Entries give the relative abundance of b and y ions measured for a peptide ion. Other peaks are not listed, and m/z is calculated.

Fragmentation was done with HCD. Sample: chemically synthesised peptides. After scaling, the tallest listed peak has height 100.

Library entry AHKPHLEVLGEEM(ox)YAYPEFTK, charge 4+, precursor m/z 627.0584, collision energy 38
147.113 (rel. 18) (y1)
209.103 (rel. 69) (b2)
248.160 (rel. 18) (y2)
311.166 (rel. 13) (y5++)
337.198 (rel. 9) (b3)
342.701 (rel. 4) (b6++)
395.229 (rel. 33) (y3)
407.222 (rel. 16) (b7++)
434.251 (rel. 2) (b4)
456.756 (rel. 30) (b8++)
496.582 (rel. 4) (b13+++)
513.298 (rel. 30) (b9++)
524.271 (rel. 12) (y4)
541.809 (rel. 29) (b10++)
571.310 (rel. 7) (b5)
606.330 (rel. 52) (b11++)
621.324 (rel. 100) (y5)
670.852 (rel. 51) (b12++)
684.394 (rel. 4) (b6)
744.369 (rel. 17) (b13++)
766.377 (rel. 7) (y19+++)
784.388 (rel. 46) (y6)
813.437 (rel. 5) (b7)
825.901 (rel. 2) (b14++)
855.425 (rel. 22) (y7)
861.419 (rel. 2) (b15++)
912.505 (rel. 9) (b8)
1018.488 (rel. 11) (y8)
1025.589 (rel. 8) (b9)
1082.611 (rel. 3) (b10)
1211.653 (rel. 4) (b11)
1340.696 (rel. 2) (b12)

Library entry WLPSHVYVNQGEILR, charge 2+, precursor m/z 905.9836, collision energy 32
175.119 (rel. 12) (y1)
288.203 (rel. 2) (y2)
300.171 (rel. 7) (b2)
401.287 (rel. 2) (y3)
587.351 (rel. 7) (y5)
621.314 (rel. 3) (b5)
664.359 (rel. 27) (y11++)
707.875 (rel. 9) (y12++)
715.410 (rel. 6) (y6)
720.383 (rel. 7) (b6)
756.402 (rel. 100) (y13++)
812.944 (rel. 10) (y14++)
829.453 (rel. 27) (y7)
928.521 (rel. 25) (y8)
1091.584 (rel. 97) (y9)
1190.653 (rel. 42) (y10)
1327.712 (rel. 9) (y11)
1414.744 (rel. 9) (y12)
1511.797 (rel. 32) (y13)

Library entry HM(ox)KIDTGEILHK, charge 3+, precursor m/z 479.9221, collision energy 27
147.113 (rel. 100) (y1)
263.644 (rel. 9) (b4++)
284.172 (rel. 53) (y2)
285.102 (rel. 24) (b2)
321.157 (rel. 85) (b5++)
348.706 (rel. 9) (y6++)
371.681 (rel. 22) (b6++)
397.256 (rel. 33) (y3)
399.229 (rel. 60) (y7++)
400.192 (rel. 6) (b7++)
413.197 (rel. 12) (b3)
456.743 (rel. 12) (y8++)
464.713 (rel. 34) (b8++)
510.340 (rel. 37) (y4)
521.255 (rel. 62) (b9++)
526.281 (rel. 9) (b4)
577.332 (rel. 37) (y10++)
577.797 (rel. 34) (b10++)
639.382 (rel. 23) (y5)
641.308 (rel. 29) (b5)
646.327 (rel. 93) (b11++)
650.850 (rel. 36) (y11++)
696.404 (rel. 65) (y6)
797.452 (rel. 63) (y7)
912.479 (rel. 18) (y8)
928.419 (rel. 13) (b8)
1025.563 (rel. 12) (y9)
1041.503 (rel. 9) (b9)
1154.587 (rel. 29) (b10)

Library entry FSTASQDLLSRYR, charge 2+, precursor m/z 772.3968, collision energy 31
175.119 (rel. 47) (y1)
235.108 (rel. 14) (b2)
336.155 (rel. 11) (b3)
338.182 (rel. 22) (y2)
404.245 (rel. 100) (y6++)
407.193 (rel. 8) (b4)
461.759 (rel. 8) (y7++)
494.225 (rel. 3) (b5)
494.283 (rel. 2) (y3)
525.788 (rel. 10) (y8++)
569.304 (rel. 11) (y9++)
581.315 (rel. 10) (y4)
604.823 (rel. 14) (y10++)
622.283 (rel. 4) (b6)
655.347 (rel. 31) (y11++)
694.399 (rel. 9) (y5)
698.863 (rel. 26) (y12++)
737.310 (rel. 27) (b7)
807.484 (rel. 73) (y6)
922.510 (rel. 10) (y7)
963.478 (rel. 3) (b9)
1050.569 (rel. 5) (y8)
1137.601 (rel. 10) (y9)
1206.611 (rel. 12) (b11)
1208.638 (rel. 3) (y10)
1309.686 (rel. 2) (y11)
1369.675 (rel. 15) (b12)

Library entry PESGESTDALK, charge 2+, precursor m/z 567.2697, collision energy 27
147.113 (rel. 12) (y1)
227.103 (rel. 60) (b2)
260.197 (rel. 5) (y2)
314.135 (rel. 9) (b3)
331.234 (rel. 9) (y3)
500.199 (rel. 7) (b5)
547.309 (rel. 3) (y5)
634.341 (rel. 11) (y6)
763.383 (rel. 5) (y7)
803.305 (rel. 8) (b8)
820.405 (rel. 17) (y8)
874.342 (rel. 6) (b9)
907.437 (rel. 100) (y9)
987.427 (rel. 4) (b10)
1036.479 (rel. 32) (y10)

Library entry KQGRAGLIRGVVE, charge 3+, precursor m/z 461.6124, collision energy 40
148.060 (rel. 56) (y1)
235.645 (rel. 1) (b4++)
247.129 (rel. 23) (y2)
257.161 (rel. 2) (b2)
299.675 (rel. 1) (b6++)
356.217 (rel. 1) (b7++)
412.759 (rel. 3) (b8++)
490.809 (rel. 23) (b9++)
519.320 (rel. 11) (b10++)
535.327 (rel. 2) (y10++)
559.320 (rel. 5) (y5)
563.838 (rel. 49) (y11++)
568.854 (rel. 8) (b11++)
598.342 (rel. 1) (b6)
618.388 (rel. 1) (b12++)
627.867 (rel. 100) (y12++)
672.404 (rel. 5) (y6)
711.426 (rel. 1) (b7)
785.488 (rel. 2) (y7)
824.510 (rel. 1) (b8)
842.509 (rel. 6) (y8)
913.547 (rel. 8) (y9)

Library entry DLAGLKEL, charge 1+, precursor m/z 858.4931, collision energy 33
132.102 (rel. 1) (y1)
229.118 (rel. 27) (b2)
300.155 (rel. 24) (b3)
357.177 (rel. 100) (b4)
389.239 (rel. 47) (y3)
470.261 (rel. 19) (b5)
502.324 (rel. 6) (y4)
559.345 (rel. 10) (y5)
598.356 (rel. 5) (b6)
630.382 (rel. 8) (y6)
727.398 (rel. 33) (b7)
743.466 (rel. 5) (y7)